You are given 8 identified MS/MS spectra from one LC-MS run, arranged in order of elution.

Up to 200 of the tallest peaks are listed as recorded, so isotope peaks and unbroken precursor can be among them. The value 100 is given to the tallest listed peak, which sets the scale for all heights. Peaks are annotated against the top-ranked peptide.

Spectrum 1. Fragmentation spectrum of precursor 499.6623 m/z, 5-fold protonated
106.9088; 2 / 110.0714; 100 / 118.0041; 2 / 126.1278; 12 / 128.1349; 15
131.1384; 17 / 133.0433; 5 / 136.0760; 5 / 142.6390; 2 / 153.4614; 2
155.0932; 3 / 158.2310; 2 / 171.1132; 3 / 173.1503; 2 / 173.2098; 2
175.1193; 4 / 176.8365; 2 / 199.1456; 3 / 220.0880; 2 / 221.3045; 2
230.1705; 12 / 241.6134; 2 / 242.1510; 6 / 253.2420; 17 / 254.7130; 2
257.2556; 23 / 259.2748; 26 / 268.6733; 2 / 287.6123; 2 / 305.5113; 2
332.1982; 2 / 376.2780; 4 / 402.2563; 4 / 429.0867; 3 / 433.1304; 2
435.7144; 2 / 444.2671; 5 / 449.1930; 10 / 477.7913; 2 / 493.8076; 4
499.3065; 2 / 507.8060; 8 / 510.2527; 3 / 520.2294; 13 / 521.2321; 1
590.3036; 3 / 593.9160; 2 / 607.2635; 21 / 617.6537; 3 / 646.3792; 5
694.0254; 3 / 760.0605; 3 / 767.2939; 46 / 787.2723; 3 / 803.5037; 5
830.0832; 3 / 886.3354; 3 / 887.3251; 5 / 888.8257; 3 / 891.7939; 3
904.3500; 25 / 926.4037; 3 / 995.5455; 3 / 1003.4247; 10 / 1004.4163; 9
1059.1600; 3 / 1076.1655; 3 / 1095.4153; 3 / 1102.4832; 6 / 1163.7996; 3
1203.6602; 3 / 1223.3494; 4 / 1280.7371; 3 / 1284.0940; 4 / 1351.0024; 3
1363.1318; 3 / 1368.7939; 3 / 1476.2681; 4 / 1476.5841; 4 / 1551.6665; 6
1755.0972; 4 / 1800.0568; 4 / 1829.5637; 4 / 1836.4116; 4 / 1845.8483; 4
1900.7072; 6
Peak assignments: 175.1193 y1 +R, 449.1930 y4 +GC(cam)G, 520.2294 y5 +A, 607.2635 y6 +S, 767.2939 y7 +C(cam), 904.3500 y8 +H, 1003.4247 y9 +V, 1102.4832 y10 +V, 803.5037 b3 +(tmt)-TK(tmt)D, 402.2563 b3^2, 507.8060 b5^2 +PN, 886.3354 y8-H2O, 887.3251 y8-NH3, 171.1132 internal AV, 199.1456 internal VV, 242.1510 internal AAV, 590.3036 internal PNHAAV, 110.0714 H immonium, 133.0433 C(cam) immonium, 230.1705 whole tag, 126.1278 reporter ion, 128.1349 reporter ion, 131.1384 reporter ion, 521.2321 y5 13C
Candidate: (tmt)-TK(tmt)DPNHAAVVVHC(cam)SAGC(cam)GR, high, 99%
Modifications: a TMT 6/10/11-plex tag on the N-terminus, a TMT 6/10/11-plex tag on K2, carbamidomethylation on C13 and carbamidomethylation on C17; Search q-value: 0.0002

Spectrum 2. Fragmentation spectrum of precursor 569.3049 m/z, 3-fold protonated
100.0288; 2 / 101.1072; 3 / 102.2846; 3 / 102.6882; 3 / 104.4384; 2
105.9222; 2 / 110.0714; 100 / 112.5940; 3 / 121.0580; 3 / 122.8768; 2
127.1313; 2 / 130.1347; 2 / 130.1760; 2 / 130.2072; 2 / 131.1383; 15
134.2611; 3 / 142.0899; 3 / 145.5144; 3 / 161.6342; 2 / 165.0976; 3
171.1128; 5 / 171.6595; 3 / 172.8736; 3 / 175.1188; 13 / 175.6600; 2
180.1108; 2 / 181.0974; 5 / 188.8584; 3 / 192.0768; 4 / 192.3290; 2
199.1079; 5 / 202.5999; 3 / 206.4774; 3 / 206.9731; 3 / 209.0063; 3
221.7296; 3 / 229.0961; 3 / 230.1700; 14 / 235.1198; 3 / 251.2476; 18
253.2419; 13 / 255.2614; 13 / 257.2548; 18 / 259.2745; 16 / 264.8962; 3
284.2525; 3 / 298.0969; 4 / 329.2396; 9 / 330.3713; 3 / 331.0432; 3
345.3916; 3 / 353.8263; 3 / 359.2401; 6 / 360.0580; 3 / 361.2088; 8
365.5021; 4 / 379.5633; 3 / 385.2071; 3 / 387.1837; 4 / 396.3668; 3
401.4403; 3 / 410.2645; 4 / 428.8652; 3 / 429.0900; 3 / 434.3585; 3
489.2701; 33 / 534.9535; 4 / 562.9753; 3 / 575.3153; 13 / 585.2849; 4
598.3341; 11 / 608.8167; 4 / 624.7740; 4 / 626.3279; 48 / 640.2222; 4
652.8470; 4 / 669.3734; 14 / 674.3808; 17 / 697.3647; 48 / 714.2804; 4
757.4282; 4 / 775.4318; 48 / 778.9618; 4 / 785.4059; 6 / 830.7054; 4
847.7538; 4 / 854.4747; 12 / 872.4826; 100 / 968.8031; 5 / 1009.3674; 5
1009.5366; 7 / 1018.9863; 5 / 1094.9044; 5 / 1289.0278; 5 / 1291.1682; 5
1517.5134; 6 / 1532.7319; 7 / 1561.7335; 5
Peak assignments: 175.1188 y1 +R, 359.2401 y3 +AL, 575.3153 y5 +SE, 674.3808 y6 +V, 775.4318 y7 +T, 872.4826 y8 +P, 1009.5366 y9 +H, 329.2396 b1 +(tmt)-V, 489.2701 b2 +C(cam), 626.3279 b3 +H, 697.3647 b4 +A, 854.4747 y8-H2O, 598.3341 a3, 669.3734 a4, 171.1128 internal PT-CO, 181.0974 internal PT-H2O, 199.1079 internal PT, 235.1198 internal HP, 298.0969 internal C(cam)H, 385.2071 internal PTVS, 585.2849 internal PTVSEA, 110.0714 H immonium, 230.1700 whole tag, 127.1313 reporter ion, 130.1347 reporter ion, 131.1383 reporter ion
Candidate: (tmt)-VC(cam)HAHPTVSEALR, high, 99%
Modifications: a TMT 6/10/11-plex tag on the N-terminus and carbamidomethylation on C2; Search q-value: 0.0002

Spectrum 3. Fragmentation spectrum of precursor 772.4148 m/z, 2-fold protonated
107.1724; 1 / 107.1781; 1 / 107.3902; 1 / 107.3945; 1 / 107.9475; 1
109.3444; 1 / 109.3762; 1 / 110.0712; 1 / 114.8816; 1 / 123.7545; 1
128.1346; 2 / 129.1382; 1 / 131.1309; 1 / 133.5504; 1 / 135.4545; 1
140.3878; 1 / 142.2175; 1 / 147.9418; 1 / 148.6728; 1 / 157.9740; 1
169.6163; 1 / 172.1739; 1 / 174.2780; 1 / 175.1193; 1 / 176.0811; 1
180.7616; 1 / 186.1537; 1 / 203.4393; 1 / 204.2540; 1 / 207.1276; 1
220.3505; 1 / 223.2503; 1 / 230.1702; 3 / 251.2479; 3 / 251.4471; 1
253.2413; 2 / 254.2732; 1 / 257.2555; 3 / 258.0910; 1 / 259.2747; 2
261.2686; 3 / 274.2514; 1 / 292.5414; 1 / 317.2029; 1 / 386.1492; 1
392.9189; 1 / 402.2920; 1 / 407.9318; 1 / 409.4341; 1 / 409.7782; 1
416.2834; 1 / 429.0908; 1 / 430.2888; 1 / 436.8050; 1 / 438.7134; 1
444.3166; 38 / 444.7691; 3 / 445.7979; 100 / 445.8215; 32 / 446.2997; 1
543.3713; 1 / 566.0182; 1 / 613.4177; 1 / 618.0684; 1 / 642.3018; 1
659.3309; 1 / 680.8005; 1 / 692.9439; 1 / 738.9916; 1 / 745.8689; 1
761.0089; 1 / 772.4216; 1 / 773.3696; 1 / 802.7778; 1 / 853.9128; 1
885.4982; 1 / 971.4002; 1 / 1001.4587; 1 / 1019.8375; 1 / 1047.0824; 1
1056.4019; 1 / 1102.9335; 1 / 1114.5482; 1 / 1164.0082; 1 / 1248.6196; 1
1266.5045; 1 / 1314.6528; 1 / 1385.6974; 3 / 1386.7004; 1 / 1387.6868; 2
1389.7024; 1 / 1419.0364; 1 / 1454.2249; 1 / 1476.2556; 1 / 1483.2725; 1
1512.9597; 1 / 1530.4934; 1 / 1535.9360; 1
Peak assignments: 175.1193 y1 +R, 659.3309 y5, 1001.4587 y8 +NNN, 1114.5482 y9 +L, 317.2029 b1 +(tmt)-S, 430.2888 b2 +L, 543.3713 b3 +L, 885.4982 b6 +NNN, 642.3018 y5-NH3, 402.2920 a2, 230.1702 whole tag, 128.1346 reporter ion, 129.1382 reporter ion, 131.1309 reporter ion
Candidate: (tmt)-SLLNNNPC(cam)QVR, fairly high, 90%
Modifications: a TMT 6/10/11-plex tag on the N-terminus and carbamidomethylation on C8; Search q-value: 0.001

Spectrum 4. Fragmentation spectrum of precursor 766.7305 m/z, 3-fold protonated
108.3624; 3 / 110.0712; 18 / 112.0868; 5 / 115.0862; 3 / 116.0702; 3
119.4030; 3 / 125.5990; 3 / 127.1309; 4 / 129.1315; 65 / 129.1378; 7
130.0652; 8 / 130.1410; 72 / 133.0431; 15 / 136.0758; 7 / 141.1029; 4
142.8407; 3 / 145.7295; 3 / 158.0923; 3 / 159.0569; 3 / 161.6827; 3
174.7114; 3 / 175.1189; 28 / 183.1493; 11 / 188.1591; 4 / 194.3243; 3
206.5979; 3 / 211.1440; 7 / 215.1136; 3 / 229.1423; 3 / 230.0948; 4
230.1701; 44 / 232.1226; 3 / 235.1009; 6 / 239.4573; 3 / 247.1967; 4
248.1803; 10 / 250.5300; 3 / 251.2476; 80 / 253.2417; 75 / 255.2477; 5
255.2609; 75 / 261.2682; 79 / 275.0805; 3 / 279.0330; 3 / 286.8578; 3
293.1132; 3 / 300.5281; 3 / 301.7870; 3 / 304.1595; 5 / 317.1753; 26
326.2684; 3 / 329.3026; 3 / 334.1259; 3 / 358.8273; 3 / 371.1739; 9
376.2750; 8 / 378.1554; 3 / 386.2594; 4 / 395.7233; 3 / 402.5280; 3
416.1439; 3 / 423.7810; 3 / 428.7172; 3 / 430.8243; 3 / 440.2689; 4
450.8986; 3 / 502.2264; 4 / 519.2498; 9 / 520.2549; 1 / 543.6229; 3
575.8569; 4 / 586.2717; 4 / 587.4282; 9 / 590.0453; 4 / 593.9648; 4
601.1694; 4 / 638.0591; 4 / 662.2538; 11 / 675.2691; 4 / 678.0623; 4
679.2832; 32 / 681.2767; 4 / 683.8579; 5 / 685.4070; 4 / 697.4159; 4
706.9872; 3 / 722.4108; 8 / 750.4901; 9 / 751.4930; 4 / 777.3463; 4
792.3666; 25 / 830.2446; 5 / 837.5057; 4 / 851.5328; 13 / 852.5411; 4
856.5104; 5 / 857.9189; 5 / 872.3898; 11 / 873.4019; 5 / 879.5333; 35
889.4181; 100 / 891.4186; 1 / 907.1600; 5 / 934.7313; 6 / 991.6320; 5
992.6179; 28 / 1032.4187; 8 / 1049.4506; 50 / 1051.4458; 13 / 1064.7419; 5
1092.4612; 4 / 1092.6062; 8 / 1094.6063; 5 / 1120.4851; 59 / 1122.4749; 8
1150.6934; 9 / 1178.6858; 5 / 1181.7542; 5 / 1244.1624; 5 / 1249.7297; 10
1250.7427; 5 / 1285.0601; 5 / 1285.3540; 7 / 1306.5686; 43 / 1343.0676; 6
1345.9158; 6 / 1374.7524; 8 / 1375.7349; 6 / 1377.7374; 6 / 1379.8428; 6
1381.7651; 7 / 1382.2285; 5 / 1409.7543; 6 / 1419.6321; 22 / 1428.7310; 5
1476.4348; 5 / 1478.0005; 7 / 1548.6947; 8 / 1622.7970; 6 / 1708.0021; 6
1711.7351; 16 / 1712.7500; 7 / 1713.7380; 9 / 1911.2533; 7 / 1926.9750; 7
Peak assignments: 175.1189 y1 +R, 304.1595 y2 +E, 519.2498 y4 +NT, 679.2832 y5 +C(cam), 792.3666 y6 +L, 889.4181 y7 +P, 1049.4506 y8 +C(cam), 1120.4851 y9 +A, 1306.5686 y10 +W, 1419.6321 y11 +L, 1548.6947 y12 +E, 1711.7351 y13 +Y, 587.4282 b1 +(tmt)-K(tmt), 750.4901 b2 +Y, 879.5333 b3 +E, 440.2689 b3^2, 992.6179 b4 +L, 1178.6858 b5 +W, 1249.7297 b6 +A, 1409.7543 b7 +C(cam), 158.0923 y1-NH3, 502.2264 y4-NH3, 662.2538 y5-NH3, 872.3898 y7-NH3, 1032.4187 y8-NH3, 851.5328 a3, 1150.6934 a5, 1381.7651 a7, 183.1493 internal PL-CO, 211.1440 internal PL, 275.0805 internal C(cam)N, 293.1132 internal YE, 371.1739 internal C(cam)PL, 112.0868 R-NH3 immonium, 133.0431 C(cam) immonium, 136.0758 Y immonium, 230.1701 whole tag, 127.1309 reporter ion, 129.1315 reporter ion, 129.1378 reporter ion, 130.1410 reporter ion, 520.2549 y4 13C, 751.4930 b2 13C, 852.5411 a3 13C, 1250.7427 b6 13C, 1712.7500 y13 13C
Candidate: (tmt)-K(tmt)YELWAC(cam)PLC(cam)NTER, high, 99%
Modifications: a TMT 6/10/11-plex tag on the N-terminus, a TMT 6/10/11-plex tag on K1, carbamidomethylation on C7 and carbamidomethylation on C10; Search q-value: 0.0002

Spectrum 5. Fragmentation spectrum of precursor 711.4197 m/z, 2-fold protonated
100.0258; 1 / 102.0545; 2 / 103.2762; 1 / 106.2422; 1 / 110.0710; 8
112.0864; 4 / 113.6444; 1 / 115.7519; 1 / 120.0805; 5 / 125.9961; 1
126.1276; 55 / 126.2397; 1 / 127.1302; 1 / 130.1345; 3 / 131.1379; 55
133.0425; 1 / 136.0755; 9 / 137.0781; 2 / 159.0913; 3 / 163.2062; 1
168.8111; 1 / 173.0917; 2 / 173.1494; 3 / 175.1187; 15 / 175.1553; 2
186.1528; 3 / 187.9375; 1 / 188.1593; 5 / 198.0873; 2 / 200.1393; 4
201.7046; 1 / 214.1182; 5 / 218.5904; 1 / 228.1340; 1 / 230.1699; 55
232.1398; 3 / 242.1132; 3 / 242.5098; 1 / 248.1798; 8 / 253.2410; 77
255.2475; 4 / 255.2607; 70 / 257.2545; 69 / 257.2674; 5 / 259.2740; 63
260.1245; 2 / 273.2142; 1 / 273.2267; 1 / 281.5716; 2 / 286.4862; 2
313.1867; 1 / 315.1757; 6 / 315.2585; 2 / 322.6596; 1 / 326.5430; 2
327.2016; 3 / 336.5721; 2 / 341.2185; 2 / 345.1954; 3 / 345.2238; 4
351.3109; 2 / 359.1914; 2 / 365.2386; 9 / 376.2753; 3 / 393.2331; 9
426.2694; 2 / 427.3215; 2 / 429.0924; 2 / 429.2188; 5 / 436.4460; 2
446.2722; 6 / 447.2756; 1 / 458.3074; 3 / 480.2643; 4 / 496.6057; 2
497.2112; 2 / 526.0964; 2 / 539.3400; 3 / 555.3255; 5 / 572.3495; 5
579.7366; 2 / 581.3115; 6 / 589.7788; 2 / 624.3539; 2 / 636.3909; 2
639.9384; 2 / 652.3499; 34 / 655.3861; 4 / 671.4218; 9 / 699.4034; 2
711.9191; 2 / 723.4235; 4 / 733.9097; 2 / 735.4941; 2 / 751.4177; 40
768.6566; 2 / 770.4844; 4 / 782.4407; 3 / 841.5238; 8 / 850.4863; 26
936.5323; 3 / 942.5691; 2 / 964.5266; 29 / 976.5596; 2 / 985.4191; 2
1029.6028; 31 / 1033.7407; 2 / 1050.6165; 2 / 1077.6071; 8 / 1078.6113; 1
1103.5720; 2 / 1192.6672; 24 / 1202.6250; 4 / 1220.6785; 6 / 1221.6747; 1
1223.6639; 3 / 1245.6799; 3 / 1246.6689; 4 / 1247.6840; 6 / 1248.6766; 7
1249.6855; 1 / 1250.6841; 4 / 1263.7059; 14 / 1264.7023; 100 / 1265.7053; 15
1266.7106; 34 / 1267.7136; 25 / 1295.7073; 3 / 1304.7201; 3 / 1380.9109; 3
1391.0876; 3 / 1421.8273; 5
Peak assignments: 175.1187 y1 +R, 232.1398 y2 +G, 345.2238 y3 +I, 458.3074 y4 +L, 572.3495 y5 +N, 671.4218 y6 +V, 770.4844 y7 +V, 841.5238 y8 +A, 942.5691 y9 +T, 1029.6028 y10 +S, 393.2331 b1 +(tmt)-Y, 480.2643 b2 +S, 581.3115 b3 +T, 652.3499 b4 +A, 751.4177 b5 +V, 850.4863 b6 +V, 964.5266 b7 +N, 1077.6071 b8 +L, 555.3255 y5-NH3, 365.2386 a1, 624.3539 a4, 723.4235 a5, 936.5323 a7, 1421.8273 parent, 242.1132 internal STA-H2O, 260.1245 internal STA, 313.1867 internal VVN, 327.2016 internal VNL, 341.2185 internal NLI, 359.1914 internal STAV, 426.2694 internal VVNL, 112.0864 R-NH3 immonium, 136.0755 Y immonium, 230.1699 whole tag, 126.1276 reporter ion, 127.1302 reporter ion, 130.1345 reporter ion, 131.1379 reporter ion, 137.0781 Y immonium 13C, 1078.6113 b8 13C
Candidate: (tmt)-YSTAVVNLIGR, high, 99%
Modifications: a TMT 6/10/11-plex tag on the N-terminus; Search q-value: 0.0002

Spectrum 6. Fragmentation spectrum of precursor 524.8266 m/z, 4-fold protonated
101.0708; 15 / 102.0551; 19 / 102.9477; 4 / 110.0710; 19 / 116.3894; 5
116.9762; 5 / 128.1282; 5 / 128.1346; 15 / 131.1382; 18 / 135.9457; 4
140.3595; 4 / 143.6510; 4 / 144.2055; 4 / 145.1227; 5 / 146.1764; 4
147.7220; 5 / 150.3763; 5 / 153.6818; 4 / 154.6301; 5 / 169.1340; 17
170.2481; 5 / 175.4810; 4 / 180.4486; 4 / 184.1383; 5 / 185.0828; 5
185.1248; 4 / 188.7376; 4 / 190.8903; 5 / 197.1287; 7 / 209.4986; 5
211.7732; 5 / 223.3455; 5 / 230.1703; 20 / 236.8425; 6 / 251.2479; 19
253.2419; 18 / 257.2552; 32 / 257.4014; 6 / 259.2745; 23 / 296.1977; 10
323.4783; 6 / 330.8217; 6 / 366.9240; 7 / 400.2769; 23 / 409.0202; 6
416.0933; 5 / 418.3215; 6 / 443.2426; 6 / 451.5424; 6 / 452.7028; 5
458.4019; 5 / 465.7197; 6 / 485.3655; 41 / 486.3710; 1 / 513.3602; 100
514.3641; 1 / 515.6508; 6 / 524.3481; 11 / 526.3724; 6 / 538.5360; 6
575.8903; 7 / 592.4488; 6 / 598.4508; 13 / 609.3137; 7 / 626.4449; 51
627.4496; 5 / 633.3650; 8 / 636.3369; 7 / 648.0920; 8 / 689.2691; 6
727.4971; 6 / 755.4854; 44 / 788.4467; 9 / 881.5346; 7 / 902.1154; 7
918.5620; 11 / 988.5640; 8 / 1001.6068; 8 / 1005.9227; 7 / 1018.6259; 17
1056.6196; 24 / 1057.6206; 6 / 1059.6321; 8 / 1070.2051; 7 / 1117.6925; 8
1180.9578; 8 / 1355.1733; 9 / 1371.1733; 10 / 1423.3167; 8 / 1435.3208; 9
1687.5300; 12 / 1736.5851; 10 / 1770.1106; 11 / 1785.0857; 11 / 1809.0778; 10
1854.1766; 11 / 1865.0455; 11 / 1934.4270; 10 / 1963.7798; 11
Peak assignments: 918.5620 y6, 400.2769 b2 +(tmt)-LG, 513.3602 b3 +L, 626.4449 b4 +L, 755.4854 b5 +E, 514.3641 y2-H2O, 788.4467 y5-NH3, 485.3655 a3, 598.4508 a4, 727.4971 a5, 296.1977 internal PVV, 101.0708 Q immonium, 102.0551 E immonium, 230.1703 whole tag, 128.1282 reporter ion, 128.1346 reporter ion, 131.1382 reporter ion, 486.3710 a3 13C, 627.4496 b4 13C
Candidate: (tmt)-LGLLEQPVVIESGK(tmt)R, fairly high, 90%
Modifications: a TMT 6/10/11-plex tag on the N-terminus and a TMT 6/10/11-plex tag on K14; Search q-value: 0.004

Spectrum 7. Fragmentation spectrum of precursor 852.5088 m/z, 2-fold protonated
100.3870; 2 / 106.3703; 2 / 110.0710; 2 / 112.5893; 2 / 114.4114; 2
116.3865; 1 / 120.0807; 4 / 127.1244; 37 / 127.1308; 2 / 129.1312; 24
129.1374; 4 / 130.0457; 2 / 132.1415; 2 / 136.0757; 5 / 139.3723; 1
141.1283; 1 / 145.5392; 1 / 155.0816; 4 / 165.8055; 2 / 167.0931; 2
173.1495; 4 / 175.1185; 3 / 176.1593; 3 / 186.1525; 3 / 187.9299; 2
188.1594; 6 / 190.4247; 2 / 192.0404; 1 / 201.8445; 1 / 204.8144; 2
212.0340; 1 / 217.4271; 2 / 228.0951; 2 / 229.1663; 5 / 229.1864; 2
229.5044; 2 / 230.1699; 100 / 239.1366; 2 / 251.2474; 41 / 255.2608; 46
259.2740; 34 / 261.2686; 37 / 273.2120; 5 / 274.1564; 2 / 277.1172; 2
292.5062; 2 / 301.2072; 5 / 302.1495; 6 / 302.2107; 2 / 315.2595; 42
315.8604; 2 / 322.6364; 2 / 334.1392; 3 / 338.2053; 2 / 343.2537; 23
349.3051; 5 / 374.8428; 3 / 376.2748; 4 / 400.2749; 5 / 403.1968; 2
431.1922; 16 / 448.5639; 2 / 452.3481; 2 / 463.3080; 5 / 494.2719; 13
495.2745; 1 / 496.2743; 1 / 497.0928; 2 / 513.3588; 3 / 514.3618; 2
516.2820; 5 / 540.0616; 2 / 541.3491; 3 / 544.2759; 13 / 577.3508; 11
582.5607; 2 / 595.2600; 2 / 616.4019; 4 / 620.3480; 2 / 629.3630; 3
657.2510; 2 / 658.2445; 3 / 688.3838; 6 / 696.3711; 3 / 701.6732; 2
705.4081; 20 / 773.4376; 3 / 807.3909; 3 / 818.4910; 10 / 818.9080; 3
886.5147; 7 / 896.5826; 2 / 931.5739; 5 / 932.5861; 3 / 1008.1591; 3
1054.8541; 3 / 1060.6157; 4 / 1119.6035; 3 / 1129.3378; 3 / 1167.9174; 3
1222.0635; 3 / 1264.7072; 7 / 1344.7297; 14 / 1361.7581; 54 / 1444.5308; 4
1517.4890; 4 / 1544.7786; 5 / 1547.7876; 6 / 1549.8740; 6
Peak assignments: 376.2748 y1 +K(tmt), 463.3080 y2 +S, 577.3508 y3 +N, 705.4081 y4 +Q, 818.4910 y5 +I, 931.5739 y6 +L, 1060.6157 y7 +E, 1264.7072 y9 +GF, 1361.7581 y10 +P, 343.2537 b1 +(tmt)-I, 773.4376 b5, 886.5147 b6 +L, 688.3838 y4-NH3, 1344.7297 y10-NH3, 315.2595 a1, 302.1495 internal PGF, 334.1392 internal GFE, 431.1922 internal PGFE, 544.2759 internal PGFEL, 120.0807 F immonium, 230.1699 whole tag, 127.1244 reporter ion, 127.1308 reporter ion, 129.1312 reporter ion, 129.1374 reporter ion
Candidate: (tmt)-IPGFELIQNSK(tmt), high, 99%
Modifications: a TMT 6/10/11-plex tag on the N-terminus and a TMT 6/10/11-plex tag on K11; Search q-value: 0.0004

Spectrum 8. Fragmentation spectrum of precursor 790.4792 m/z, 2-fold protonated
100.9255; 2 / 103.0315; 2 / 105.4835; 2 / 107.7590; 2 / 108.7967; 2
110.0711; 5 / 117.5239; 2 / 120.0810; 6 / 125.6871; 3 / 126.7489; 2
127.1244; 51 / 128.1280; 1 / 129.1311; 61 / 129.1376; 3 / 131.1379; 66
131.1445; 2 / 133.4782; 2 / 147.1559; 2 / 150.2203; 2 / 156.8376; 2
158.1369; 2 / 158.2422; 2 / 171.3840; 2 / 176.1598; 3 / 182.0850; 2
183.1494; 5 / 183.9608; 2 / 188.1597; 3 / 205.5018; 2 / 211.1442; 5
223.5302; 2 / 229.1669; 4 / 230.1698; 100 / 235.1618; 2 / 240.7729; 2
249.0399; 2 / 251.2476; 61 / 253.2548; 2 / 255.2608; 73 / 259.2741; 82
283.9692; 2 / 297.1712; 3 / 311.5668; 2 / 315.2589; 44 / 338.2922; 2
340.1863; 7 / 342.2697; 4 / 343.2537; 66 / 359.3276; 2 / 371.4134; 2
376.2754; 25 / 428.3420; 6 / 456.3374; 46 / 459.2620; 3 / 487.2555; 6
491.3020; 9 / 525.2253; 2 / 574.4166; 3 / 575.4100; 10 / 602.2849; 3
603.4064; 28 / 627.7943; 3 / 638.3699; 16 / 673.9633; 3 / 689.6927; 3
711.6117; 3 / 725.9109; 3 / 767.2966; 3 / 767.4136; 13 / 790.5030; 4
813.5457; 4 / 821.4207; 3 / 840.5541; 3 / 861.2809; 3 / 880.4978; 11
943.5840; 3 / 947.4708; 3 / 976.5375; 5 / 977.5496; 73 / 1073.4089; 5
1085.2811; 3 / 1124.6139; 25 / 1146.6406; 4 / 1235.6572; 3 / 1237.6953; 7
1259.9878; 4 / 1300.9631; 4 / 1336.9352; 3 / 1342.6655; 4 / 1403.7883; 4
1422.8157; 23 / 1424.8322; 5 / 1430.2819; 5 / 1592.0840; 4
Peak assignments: 376.2754 y1 +K(tmt), 491.3020 y2 +D, 638.3699 y3 +F, 767.4136 y4 +E, 880.4978 y5 +L, 977.5496 y6 +P, 1124.6139 y7 +F, 1237.6953 y8 +I, 343.2537 b1 +(tmt)-I, 456.3374 b2 +I, 603.4064 b3 +F, 813.5457 b5 +PL, 315.2589 a1, 428.3420 a2, 575.4100 a3, 183.1494 internal PL-CO, 211.1442 internal PL, 340.1863 internal PLE, 487.2555 internal FPLE, 602.2849 internal PLEFD, 120.0810 F immonium, 230.1698 whole tag, 127.1244 reporter ion, 128.1280 reporter ion, 129.1311 reporter ion, 129.1376 reporter ion, 131.1379 reporter ion, 131.1445 reporter ion
Candidate: (tmt)-IIFPLEFDK(tmt), high, 99%
Modifications: a TMT 6/10/11-plex tag on the N-terminus and a TMT 6/10/11-plex tag on K9; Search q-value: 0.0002

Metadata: The sample was obtained from Mytilus galloprovincialis. The peptides result from digestion with trypsin. Spectrometer: LTQ Orbitrap Elite.